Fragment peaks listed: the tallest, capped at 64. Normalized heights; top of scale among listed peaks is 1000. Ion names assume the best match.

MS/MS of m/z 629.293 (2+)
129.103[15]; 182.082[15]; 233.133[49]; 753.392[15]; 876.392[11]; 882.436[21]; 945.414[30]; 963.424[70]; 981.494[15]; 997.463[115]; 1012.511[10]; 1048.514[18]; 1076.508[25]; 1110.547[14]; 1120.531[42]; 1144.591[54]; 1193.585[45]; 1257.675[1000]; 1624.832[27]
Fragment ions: y8 = 997.46, b8 = 963.42, a2 = 233.13, b8-H2O = 945.41, b9 = 1076.51, y7 = 882.44, a9 = 1048.51, y6 = 753.39, y1 = 182.08, y9 = 1110.55, b7 = 876.39, b9-CH4SO = 1012.51
Peptide candidates:
  M(+15.99)IDETRNSLY (confidence 99%)
PTMs: oxidation on M1 | Source protein: MICOS complex subunit MIC60 (IMMT, Q16891) | Residues: 647-656 | Residues the ladder does not order: T5-N7

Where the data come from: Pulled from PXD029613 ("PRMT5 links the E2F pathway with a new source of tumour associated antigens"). Material from Homo sapiens was analysed. Experimental condition: strain: HCT116; material: colon cancer cells. The peptides were measured without protease digestion. Acquisition instrument: Orbitrap Fusion Lumos.